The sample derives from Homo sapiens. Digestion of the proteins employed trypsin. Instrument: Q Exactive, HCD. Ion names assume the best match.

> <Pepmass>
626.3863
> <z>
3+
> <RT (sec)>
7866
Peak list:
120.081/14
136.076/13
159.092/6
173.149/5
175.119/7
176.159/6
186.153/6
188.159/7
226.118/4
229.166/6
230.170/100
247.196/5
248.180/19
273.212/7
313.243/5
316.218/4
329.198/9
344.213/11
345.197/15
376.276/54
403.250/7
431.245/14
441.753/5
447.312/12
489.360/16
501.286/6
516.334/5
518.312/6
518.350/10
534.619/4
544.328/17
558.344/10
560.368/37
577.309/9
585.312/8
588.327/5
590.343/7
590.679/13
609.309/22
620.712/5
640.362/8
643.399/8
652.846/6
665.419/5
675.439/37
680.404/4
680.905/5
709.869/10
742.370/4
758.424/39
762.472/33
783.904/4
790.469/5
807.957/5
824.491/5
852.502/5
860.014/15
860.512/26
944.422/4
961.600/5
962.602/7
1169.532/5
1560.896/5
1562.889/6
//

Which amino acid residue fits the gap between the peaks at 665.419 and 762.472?
The step is 97.053; proline (P) has residue mass 97.053 and matches it.

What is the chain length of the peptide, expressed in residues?
The peptide is 11 residues long.

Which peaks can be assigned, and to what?
376.276 = y1, 447.312 = y2, 518.350 = y3, 665.419 = y4, 762.472 = y5, 560.368 = y6++, 344.213 = b1, 431.245 = b2, 544.328 = b3, 643.399 = b4, 758.424 = b5, 558.344 = b6++, 680.404 = b8++, 316.218 = a1, 403.250 = a2, 516.334 = a3, 620.712 = precursor-NH3+++, 120.081 = Imm-F, 230.170 = tag ion, 680.905 = b8++ M+1

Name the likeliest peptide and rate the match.
[TMT6plex]-NSLVDK[TMT6plex]PFAAK[TMT6plex]
Confidence: 99%